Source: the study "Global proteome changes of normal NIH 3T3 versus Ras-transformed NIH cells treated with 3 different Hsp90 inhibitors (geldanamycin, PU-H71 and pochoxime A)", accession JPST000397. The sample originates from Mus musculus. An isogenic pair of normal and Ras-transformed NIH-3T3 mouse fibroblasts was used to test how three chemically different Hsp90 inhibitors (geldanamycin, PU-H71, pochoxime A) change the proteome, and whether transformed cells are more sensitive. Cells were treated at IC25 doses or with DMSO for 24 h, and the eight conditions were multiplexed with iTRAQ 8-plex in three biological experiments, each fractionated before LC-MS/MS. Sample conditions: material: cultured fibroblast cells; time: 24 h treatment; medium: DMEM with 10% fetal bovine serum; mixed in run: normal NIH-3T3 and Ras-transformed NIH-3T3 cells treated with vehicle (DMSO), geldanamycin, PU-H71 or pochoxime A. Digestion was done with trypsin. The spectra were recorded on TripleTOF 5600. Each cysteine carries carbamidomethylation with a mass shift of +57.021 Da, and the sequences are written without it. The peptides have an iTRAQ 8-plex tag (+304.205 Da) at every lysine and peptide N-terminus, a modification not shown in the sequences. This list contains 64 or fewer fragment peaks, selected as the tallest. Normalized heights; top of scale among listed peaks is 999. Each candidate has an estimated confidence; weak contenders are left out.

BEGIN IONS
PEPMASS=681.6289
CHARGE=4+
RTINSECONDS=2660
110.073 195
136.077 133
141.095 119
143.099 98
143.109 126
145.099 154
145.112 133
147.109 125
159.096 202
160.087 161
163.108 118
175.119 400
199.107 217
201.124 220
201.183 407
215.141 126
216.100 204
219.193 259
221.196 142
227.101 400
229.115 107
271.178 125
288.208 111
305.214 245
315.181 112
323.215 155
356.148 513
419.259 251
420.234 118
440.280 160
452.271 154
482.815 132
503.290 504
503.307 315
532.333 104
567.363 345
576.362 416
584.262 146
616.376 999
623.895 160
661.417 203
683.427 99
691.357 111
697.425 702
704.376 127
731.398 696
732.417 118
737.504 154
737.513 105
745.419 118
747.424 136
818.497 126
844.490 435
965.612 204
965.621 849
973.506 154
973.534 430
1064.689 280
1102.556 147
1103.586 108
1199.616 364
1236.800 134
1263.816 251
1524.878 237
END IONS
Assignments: 175.119 [y1] | 288.208 [y2] | 503.290 [y4] | 616.376 [y5] | 731.398 [y6] | 844.490 [y7] | 973.534 [y8] | 1102.556 [y9] | 1199.616 [y10] | 737.513 [b1] | 965.621 [b3] | 1064.689 [b4] | 576.362 [b5++] | 697.425 [b7++] | 1524.878 [b8] | 271.178 [y2-NH3] | 567.363 [b5-H2O++] | 623.895 [b6-H2O++] | 199.107 [internal PE-CO] | 201.124 [internal SI] | 227.101 [internal PE] | 229.115 [internal LD] | 305.214 [intact tag]
Possible peptides:
1) KLDVSIEMPEELDISQLR [99%]
Mods: only the fixed ones
Mass error: -6.3 ppm
Explained intensity: 55%
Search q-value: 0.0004
Source protein: Ubiquitin carboxyl-terminal hydrolase 5 (Usp5, P56399)
Position in protein: 586-603
Neutral mass: 2722.486 Da
Order not fixed by the main ion series: L2-D3, I6-E7, S15-Q16